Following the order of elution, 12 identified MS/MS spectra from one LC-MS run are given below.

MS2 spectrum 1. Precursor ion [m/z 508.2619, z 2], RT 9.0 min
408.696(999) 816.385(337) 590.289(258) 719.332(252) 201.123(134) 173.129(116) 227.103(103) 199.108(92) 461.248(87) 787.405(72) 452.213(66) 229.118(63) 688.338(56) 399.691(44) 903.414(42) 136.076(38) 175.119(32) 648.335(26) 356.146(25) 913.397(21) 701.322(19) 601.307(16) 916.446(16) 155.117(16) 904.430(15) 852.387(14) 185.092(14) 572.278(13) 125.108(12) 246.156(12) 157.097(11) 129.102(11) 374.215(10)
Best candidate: VEVSSNPQR [0.90]
Modified residues: none
Molecular formula: C41H70N14O16
Neutral mass: 1014.509 Da
Stretches of unproven order: S5-Q8
Fragment matches: y1 = 175.119, a2 = 201.123, b2 = 229.118, y5 = 601.307, y6 = 688.338, y7 = 787.405, y8 = 916.446
Looks chimeric with: LSPEESQAR (2+, m/z 508.75): y2 = 246.156, y3 = 374.215, y4 = 461.248, y5 = 590.289, y6 = 719.332, y7 = 816.385, y8 = 903.414

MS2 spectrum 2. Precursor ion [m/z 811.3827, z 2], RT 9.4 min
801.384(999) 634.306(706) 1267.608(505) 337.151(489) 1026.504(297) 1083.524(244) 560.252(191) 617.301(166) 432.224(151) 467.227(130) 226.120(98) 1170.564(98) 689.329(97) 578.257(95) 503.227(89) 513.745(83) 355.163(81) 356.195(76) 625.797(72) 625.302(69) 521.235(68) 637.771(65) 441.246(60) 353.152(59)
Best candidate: EPQPSGPQPSGGAGGGGGK [0.90]
Modified residues: none
Molecular formula: C66H104N22O26
Neutral mass: 1620.751 Da
Stretches of unproven order: E1-Q3, P7-Q8, P9-S10, G11-A13, G14-K19
Fragment matches: int. PQ = 226.120, b3-H2O = 337.151, b3 = 355.163, y6 = 432.224, int. PQPSG = 467.227, y13²⁺ = 513.745, b5-H2O = 521.235, b6-H2O = 578.257, y9 = 617.301, y16-H2O²⁺ = 625.302, y16-NH3²⁺ = 625.797, y16²⁺ = 634.306, y17-H2O²⁺ = 689.329, y11 = 801.384, y13 = 1026.504, y14 = 1083.524, y15 = 1170.564, y16 = 1267.608

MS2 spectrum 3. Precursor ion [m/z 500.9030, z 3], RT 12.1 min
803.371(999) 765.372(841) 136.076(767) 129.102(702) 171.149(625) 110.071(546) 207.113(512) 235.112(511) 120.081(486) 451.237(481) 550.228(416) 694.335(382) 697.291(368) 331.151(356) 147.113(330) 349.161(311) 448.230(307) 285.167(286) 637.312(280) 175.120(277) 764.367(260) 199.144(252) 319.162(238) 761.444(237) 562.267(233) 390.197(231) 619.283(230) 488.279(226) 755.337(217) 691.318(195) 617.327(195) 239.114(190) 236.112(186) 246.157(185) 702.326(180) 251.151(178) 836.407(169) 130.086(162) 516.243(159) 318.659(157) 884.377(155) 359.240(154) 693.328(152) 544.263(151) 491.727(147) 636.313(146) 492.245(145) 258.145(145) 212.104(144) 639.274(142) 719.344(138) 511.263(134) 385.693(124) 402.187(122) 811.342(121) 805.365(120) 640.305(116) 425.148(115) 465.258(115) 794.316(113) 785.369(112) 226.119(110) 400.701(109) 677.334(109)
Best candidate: RQPEEDEEELAR [0.90]
Modified residues: none
Molecular formula: C60H97N19O26
Neutral mass: 1499.687 Da
Stretches of unproven order: R1-Q2, P3-E4
Fragment matches: y1 = 175.120, y2 = 246.157, b2 = 285.167, y3 = 359.240, y4 = 488.279, b4 = 511.263, y5 = 617.327, b5 = 640.305, b6 = 755.337, b7 = 884.377

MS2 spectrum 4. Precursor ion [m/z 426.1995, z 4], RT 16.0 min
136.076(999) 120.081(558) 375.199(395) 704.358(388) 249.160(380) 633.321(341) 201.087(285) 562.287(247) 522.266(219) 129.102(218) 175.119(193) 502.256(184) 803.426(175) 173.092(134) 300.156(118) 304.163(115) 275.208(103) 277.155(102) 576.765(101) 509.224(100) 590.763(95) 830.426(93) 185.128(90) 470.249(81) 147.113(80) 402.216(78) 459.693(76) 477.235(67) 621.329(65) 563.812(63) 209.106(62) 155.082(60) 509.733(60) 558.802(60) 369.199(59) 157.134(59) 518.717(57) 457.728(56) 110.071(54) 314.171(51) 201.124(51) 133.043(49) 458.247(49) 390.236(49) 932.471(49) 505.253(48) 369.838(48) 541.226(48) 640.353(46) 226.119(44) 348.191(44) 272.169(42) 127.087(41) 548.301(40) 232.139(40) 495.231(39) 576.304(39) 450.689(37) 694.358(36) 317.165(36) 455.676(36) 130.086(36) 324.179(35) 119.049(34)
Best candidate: C[+57.0215]PKC[+57.0215]DKEVYFAER [0.99]
Modified residues: carbamidomethylation on C1 and carbamidomethylation on C4
Molecular formula: C73H112N20O23S2
Neutral mass: 1700.769 Da
Stretches of unproven order: C1-E7
Fragment matches: immonium F = 120.081, a1 = 133.043, immonium Y = 136.076, y1 = 175.119, y2 = 304.163, y3 = 375.199, b7-H2O²⁺ = 450.689, b7²⁺ = 459.693, b8²⁺ = 509.224, y4 = 522.266, b9²⁺ = 590.763

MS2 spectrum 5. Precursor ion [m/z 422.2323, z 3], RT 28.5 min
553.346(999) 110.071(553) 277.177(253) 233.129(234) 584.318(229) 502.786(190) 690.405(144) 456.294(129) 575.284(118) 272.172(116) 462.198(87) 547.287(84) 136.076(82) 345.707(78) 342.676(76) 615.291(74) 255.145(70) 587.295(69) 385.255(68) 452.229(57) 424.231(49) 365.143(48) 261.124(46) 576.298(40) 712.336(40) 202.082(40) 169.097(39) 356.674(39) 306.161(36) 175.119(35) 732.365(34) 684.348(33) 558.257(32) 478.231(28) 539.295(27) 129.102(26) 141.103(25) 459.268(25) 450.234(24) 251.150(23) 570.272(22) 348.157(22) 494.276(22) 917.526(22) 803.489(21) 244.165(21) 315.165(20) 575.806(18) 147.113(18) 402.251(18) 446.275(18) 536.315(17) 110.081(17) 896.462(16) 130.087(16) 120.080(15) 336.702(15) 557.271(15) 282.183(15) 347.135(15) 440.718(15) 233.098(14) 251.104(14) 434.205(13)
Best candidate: PYSNLHPAIPR [0.90]
Modified residues: none
Molecular formula: C58H89N17O15
Neutral mass: 1263.675 Da
Stretches of unproven order: none
Fragment matches: immonium H = 110.071, immonium Y = 136.076, int. PA-CO = 141.103, int. PA = 169.097, y1 = 175.119, int. SN = 202.082, a2 = 233.129, int. YS = 251.104, int. LH = 251.150, y2-NH3 = 255.145, b2 = 261.124, y2 = 272.172, y5²⁺ = 277.177, int. PAI = 282.183, int. SNL = 315.165, y6²⁺ = 345.707, int. YSN-H2O = 347.135, b3 = 348.157, b6²⁺ = 356.674, int. YSN = 365.143, y3 = 385.255, y7²⁺ = 402.251, a4 = 434.205, b8²⁺ = 440.718, int. SNLH = 452.229, y4 = 456.294, y8²⁺ = 459.268, b4 = 462.198, int. YSNL = 478.231, y9-NH3²⁺ = 494.276, y9²⁺ = 502.786, y5-NH3 = 536.315, a5 = 547.287, y5 = 553.346, b5-H2O = 557.271, b5-NH3 = 558.257, b5 = 575.284, y10-NH3²⁺ = 575.806, y10²⁺ = 584.318, a6 = 684.348, y6 = 690.405, b6 = 712.336, y7 = 803.489, y8 = 917.526

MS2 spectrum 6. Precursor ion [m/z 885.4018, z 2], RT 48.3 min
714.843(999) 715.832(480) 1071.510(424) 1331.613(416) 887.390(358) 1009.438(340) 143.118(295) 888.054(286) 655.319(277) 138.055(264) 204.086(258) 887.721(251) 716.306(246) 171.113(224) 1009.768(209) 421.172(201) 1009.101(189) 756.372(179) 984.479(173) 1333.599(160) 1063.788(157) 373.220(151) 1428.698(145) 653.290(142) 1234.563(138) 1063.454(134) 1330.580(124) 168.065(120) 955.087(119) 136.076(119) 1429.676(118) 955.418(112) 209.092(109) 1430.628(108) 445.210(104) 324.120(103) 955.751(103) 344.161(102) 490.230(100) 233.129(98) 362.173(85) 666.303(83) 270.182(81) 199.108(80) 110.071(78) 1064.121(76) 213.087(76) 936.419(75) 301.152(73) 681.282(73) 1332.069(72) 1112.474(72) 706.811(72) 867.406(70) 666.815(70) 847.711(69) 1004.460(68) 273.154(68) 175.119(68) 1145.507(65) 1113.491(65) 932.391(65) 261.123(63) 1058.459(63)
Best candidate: EPDPPYSVETPYGYR [0.99]
Modified residues: none
Molecular formula: C81H112N18O27
Neutral mass: 1768.789 Da
Stretches of unproven order: E1-D3, V8-E9, P11-Y14
Fragment matches: immonium Y = 136.076, y1 = 175.119, a2 = 199.108, b2-H2O = 209.092, b3-H2O = 324.120, int. TPY-H2O = 344.161, int. TPY = 362.173, b4-H2O = 421.172, int. PPYS = 445.210, y5 = 655.319, b6-H2O = 681.282, y12²⁺ = 714.843, y6 = 756.372, y7-H2O = 867.406, y8 = 984.479, y9 = 1071.510, y10 = 1234.563

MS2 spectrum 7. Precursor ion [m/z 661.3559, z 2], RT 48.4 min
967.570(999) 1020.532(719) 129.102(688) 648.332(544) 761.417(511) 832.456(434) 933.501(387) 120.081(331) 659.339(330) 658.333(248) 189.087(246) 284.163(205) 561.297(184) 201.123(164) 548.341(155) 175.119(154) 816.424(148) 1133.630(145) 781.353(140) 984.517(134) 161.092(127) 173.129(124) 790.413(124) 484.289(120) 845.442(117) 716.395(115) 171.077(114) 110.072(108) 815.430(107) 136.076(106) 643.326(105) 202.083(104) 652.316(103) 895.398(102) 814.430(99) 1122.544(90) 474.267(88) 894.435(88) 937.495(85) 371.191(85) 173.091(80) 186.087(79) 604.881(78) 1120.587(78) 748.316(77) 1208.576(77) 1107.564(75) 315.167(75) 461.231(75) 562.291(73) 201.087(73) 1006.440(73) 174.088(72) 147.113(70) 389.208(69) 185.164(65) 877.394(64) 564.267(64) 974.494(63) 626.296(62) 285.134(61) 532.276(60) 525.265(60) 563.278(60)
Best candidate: TSLSTALSSGLER [0.99]
Modified residues: none
Molecular formula: C54H96N16O22
Neutral mass: 1320.697 Da
Stretches of unproven order: T1-S2, G10-E12
Fragment matches: a2 = 161.092, b2-H2O = 171.077, y1 = 175.119, b2 = 189.087, b3-H2O = 284.163, b4-H2O = 371.191, b4 = 389.208, y4 = 474.267, b6 = 561.297, y6 = 648.332, y8-NH3 = 815.430, y8 = 832.456, y9 = 933.501, y10 = 1020.532, y11 = 1133.630

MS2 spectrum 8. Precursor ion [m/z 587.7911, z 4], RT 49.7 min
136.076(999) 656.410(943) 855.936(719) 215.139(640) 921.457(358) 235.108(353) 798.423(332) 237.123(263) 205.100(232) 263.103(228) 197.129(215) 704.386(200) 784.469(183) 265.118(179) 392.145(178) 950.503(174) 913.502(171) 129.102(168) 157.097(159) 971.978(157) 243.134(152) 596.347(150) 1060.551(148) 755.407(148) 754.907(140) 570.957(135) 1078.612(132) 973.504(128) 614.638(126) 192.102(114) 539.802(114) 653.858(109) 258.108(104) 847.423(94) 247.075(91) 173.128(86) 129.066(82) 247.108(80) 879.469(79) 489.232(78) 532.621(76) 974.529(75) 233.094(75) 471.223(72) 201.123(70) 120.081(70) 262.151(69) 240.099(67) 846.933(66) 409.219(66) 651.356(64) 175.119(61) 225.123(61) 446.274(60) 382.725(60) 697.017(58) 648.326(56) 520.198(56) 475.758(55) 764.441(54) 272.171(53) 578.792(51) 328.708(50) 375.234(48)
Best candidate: EIYTMDSTTDIKADINKAYR [0.99]
Modified residues: none
Molecular formula: C101H162N26O36S
Neutral mass: 2347.135 Da
Stretches of unproven order: E1-I2, N16-K17, A18-Y19
Fragment matches: immonium Y = 136.076, y1 = 175.119, int. TM-CO = 205.100, a2 = 215.139, b2-H2O = 225.123, int. TM = 233.094, int. AY = 235.108, int. YT-CO = 237.123, b2 = 243.134, int. MD = 247.075, int. YT-H2O = 247.108, int. YT = 265.118, y6²⁺ = 382.725, y3 = 409.219, y8²⁺ = 475.758, b4-H2O = 489.232, y14³⁺ = 532.621, y9²⁺ = 539.802, y15³⁺ = 570.957, y10²⁺ = 596.347, y16³⁺ = 614.638, y17³⁺ = 648.326, y5 = 651.356, y11²⁺ = 653.858, y12²⁺ = 704.386, y13²⁺ = 754.907, y13²⁺ iso1 = 755.407, y6 = 764.441, y14²⁺ = 798.423, y15-H2O²⁺ = 846.933, y15-NH3²⁺ = 847.423, y15²⁺ = 855.936, y7 = 879.469, y16²⁺ = 921.457, y8 = 950.503, y17²⁺ = 971.978, y9 = 1078.612

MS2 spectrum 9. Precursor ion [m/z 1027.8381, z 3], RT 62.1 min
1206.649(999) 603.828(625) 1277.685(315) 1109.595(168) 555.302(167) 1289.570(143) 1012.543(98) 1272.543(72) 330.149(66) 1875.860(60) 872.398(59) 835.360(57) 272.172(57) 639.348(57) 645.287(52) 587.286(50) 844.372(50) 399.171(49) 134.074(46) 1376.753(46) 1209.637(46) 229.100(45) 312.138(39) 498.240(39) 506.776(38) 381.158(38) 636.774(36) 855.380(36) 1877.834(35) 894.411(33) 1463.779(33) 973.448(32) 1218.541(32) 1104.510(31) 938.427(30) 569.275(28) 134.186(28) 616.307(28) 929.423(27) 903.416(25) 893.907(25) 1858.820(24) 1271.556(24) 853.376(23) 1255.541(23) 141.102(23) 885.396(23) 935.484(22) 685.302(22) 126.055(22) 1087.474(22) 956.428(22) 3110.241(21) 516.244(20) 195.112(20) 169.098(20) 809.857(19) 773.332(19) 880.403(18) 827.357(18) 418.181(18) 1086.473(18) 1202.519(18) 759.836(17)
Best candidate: QEEKEEVTMNAPMTSVAPPPSVLSQEPR [0.90]
Modified residues: none
Molecular formula: C130H213N35O47S2
Neutral mass: 3080.492 Da
Stretches of unproven order: Q1-E6, M9-N10, P12-T14, P20-L23, S24-E26, P27-R28
Fragment matches: int. AP-CO = 141.102, int. AP = 169.098, int. PP = 195.112, int. PM = 229.100, y2 = 272.172, int. PMT-H2O = 312.138, int. PMT = 330.149, y9²⁺ = 506.776, y10²⁺ = 555.302, int. PMTSVA = 587.286, y11²⁺ = 603.828, y5 = 616.307, b11-NH3²⁺ = 636.774, y12²⁺ = 639.348, b11²⁺ = 645.287, b12-NH3²⁺ = 685.302, b6 = 773.332, b14²⁺ = 809.857, b15-H2O²⁺ = 844.372, b15²⁺ = 853.376, b7-NH3 = 855.380, b7 = 872.398, b16-H2O²⁺ = 893.907, b16-H2O²⁺ iso1 = 894.411, b17-H2O²⁺ = 929.423, b17²⁺ = 938.427, b8-NH3 = 956.428, b8 = 973.448, y9 = 1012.543, b9-H2O = 1086.473, b9-H2O iso1 = 1087.474, y10 = 1109.595, y11 = 1206.649, b10 = 1218.541, b11-H2O = 1271.556, b11-NH3 = 1272.543, y12 = 1277.685, b11 = 1289.570, y13 = 1376.753, y14 = 1463.779, b17-NH3 = 1858.820, b17 = 1875.860

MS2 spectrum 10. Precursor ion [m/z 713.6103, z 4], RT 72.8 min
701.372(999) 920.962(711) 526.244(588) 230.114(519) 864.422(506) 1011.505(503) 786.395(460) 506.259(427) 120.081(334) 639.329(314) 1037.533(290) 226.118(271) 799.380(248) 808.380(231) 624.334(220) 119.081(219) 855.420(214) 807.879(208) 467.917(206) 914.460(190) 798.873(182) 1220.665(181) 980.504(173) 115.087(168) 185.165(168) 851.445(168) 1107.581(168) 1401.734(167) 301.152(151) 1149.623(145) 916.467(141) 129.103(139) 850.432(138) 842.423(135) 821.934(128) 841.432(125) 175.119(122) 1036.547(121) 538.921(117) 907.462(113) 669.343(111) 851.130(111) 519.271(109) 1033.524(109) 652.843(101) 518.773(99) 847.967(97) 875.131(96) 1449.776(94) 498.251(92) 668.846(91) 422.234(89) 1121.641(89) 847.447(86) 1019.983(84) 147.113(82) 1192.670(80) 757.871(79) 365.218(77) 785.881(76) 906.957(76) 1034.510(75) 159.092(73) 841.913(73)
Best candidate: KYHQFIVEC[+57.0215]HGNTLLPQFLGMYR [0.90]
Modified residues: carbamidomethylation on C9
Molecular formula: C131H195N35O33S2
Neutral mass: 2850.412 Da
Stretches of unproven order: K1-T13, G20-Y22
Fragment matches: immonium F = 120.081, y1 = 175.119, int. PQ = 226.118, y8²⁺ = 506.259, y4 = 526.244, b13³⁺ = 538.921, y5 = 639.329, y6 = 786.395, b13-H2O²⁺ = 798.873, b13-H2O²⁺ iso1 = 799.380, b13²⁺ = 807.879, b13²⁺ iso1 = 808.380, b14-H2O²⁺ = 855.420, b14²⁺ = 864.422, y7 = 914.460, b15²⁺ = 920.962, y8 = 1011.505, b17²⁺ = 1033.524
Looks chimeric with: TQAPSLRPLEENIPGPLGPISQHGWR (4+, m/z 713.38): b2 = 230.114, b3 = 301.152, y8 = 980.504, y9 = 1037.533, y13 = 1401.734, b13 = 1449.776

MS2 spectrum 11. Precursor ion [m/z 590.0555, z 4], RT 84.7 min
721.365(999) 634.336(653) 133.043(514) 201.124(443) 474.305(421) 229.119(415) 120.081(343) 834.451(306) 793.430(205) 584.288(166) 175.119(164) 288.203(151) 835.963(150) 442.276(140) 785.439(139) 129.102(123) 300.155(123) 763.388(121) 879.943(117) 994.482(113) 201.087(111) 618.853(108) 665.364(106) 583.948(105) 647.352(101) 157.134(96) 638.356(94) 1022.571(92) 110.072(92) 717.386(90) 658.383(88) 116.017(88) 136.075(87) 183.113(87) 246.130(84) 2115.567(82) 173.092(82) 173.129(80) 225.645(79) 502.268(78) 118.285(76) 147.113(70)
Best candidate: VEAEGLAALHSLTAC[+57.0215]LSC[+57.0215]SVLR [0.90]
Modified residues: carbamidomethylation on C15 and carbamidomethylation on C18
Molecular formula: C99H169N29O33S2
Neutral mass: 2356.193 Da
Stretches of unproven order: V1-E2, E4-L6, A7-A14, S19-V20
Fragment matches: immonium H = 110.072, immonium C(cam) = 133.043, int. TA = 173.092, y1 = 175.119, int. EA = 201.087, a2 = 201.124, b2 = 229.119, y2 = 288.203, b3 = 300.155, y4 = 474.305, y5 = 634.336, y6 = 721.365, y7 = 834.451, y16²⁺ = 879.943, y8 = 994.482

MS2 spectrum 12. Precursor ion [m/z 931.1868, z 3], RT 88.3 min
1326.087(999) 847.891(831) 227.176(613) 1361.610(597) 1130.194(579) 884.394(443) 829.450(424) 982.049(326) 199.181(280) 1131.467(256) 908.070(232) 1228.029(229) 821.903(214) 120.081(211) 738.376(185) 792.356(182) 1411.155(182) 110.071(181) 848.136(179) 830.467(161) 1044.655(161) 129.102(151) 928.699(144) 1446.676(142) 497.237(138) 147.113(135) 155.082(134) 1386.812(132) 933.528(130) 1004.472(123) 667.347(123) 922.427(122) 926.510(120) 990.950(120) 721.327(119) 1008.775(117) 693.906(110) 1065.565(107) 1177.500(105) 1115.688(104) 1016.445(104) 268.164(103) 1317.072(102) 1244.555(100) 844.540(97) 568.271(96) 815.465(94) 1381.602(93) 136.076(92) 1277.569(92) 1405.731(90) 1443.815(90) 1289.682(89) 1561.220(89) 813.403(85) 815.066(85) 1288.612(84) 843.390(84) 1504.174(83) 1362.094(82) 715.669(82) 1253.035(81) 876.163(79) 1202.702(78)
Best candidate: LMDKVELPPPDLGPSSALSQTLTLLR [0.90]
Modified residues: none
Molecular formula: C124H211N31O39S
Neutral mass: 2790.539 Da
Stretches of unproven order: L1-L7, P9-L12, P14-S15, L18-S19, Q20-R26
Fragment matches: y13²⁺ = 693.906, b7 = 829.450, y7 = 844.540, b8 = 926.510, y18²⁺ = 933.528, y19²⁺ = 982.049, y9 = 1044.655, y10 = 1115.688, y11 = 1202.702, y13 = 1386.812, b13 = 1405.731, y14 = 1443.815

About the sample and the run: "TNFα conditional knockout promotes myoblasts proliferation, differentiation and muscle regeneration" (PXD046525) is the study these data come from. The analysed material came from Mus musculus. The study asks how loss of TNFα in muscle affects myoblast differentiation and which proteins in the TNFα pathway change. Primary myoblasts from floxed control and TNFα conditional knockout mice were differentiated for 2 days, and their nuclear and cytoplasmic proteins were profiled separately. Enzyme used for proteolysis: trypsin. Fragmentation: HCD; instrument: Orbitrap Exploris 480.